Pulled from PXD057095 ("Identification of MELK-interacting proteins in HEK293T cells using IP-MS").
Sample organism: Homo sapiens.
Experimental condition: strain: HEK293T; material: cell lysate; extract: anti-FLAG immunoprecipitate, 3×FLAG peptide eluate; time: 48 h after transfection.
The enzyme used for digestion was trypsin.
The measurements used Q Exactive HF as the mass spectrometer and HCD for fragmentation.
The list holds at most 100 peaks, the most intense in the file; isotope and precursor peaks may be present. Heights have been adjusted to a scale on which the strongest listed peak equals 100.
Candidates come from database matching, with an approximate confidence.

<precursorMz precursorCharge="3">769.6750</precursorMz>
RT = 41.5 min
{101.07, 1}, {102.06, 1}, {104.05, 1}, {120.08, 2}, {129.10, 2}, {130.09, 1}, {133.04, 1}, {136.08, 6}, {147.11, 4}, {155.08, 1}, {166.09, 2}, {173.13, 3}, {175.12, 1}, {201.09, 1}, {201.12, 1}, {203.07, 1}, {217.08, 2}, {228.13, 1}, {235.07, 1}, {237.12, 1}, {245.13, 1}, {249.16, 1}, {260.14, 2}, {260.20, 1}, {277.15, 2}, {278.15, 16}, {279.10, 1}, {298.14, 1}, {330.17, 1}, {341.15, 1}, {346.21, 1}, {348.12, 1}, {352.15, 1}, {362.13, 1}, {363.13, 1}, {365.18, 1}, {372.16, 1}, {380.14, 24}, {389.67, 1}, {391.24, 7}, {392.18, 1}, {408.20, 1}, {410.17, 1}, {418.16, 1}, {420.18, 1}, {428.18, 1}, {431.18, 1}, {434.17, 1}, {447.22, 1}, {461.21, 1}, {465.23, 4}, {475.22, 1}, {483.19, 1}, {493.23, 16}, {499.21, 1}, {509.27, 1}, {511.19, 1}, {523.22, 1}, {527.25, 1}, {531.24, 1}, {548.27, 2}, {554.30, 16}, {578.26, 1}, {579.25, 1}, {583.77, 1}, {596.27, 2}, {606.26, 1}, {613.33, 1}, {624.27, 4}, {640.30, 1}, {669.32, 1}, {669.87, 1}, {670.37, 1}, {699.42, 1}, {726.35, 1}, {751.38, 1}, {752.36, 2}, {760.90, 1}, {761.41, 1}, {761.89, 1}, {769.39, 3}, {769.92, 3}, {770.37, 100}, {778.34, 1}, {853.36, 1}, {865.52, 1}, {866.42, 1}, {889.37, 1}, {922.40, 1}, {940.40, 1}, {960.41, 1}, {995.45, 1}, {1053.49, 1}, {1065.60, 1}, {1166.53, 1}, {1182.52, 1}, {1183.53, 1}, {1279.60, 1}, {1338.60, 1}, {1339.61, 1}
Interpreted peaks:
166.09,y1 +F
237.12,y2 +A
365.18,y3 +Q
428.18,b5
499.21,b6 +A
853.36,b10
940.40,b11 +S
1053.49,b12 +L
1182.52,b13 +E
1279.60,b14 +P
410.17,b5-H2O
922.40,b11-H2O
101.07,immonium Q
102.06,immonium E
104.05,immonium M
120.08,immonium F
Possible identities:
  GDPTGAGPEASLEPGADSVSM(ox)QAF [0.65]
  GDPTGAGPEASLEP(ox)GADSVSMQAF [0.20]
Localization is not certain.
Protein: RNA-binding protein 10 (RBM10, P98175); Protein's organism: Homo sapiens